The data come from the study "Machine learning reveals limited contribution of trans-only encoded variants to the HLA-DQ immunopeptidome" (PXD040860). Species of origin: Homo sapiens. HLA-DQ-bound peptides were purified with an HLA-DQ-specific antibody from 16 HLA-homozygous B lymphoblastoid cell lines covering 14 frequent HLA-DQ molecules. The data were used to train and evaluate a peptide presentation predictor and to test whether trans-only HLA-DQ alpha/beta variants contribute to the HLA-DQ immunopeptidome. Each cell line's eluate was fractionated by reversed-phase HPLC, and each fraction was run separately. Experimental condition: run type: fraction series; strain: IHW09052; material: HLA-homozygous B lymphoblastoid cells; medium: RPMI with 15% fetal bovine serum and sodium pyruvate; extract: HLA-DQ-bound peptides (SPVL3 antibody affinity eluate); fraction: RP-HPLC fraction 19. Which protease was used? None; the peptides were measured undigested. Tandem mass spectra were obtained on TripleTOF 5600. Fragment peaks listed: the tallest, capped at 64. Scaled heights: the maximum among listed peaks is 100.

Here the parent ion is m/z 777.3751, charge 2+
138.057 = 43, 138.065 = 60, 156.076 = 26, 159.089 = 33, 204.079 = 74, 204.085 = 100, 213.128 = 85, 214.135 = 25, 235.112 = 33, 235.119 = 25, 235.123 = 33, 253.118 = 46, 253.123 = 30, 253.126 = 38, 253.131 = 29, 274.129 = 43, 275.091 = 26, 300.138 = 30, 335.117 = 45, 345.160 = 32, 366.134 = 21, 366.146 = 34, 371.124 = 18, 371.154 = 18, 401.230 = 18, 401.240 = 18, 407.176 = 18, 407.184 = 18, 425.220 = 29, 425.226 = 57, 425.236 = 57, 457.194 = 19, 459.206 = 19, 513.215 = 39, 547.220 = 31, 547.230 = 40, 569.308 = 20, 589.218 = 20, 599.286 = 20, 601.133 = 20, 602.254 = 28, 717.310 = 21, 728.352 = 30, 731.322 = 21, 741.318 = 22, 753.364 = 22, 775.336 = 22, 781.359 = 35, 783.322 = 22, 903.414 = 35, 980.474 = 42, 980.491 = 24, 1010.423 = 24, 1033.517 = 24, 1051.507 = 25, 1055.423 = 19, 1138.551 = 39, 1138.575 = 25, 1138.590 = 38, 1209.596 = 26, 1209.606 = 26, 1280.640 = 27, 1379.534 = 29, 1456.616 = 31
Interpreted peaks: y1 +H = 156.076, y2 +P = 253.131, y7 = 753.364, y9 +NI = 980.474, y10 +A = 1051.507, y11 +S = 1138.551, y12 +A = 1209.596, y13 +A = 1280.640, b4 = 345.160, y1-H2O = 138.065, y2-H2O = 235.119, y10-H2O = 1033.517
Proposed sequence: AAMAASANIENSGLPH, probability 90%
PTMs: none
Calculated monoisotopic mass: 1552.7304 Da
Bond coverage: 8 of 15
Source protein: Porimin (TMEM123, Q8N131)
Stretches of unproven order: A1-M3, N8-I9, E10-L14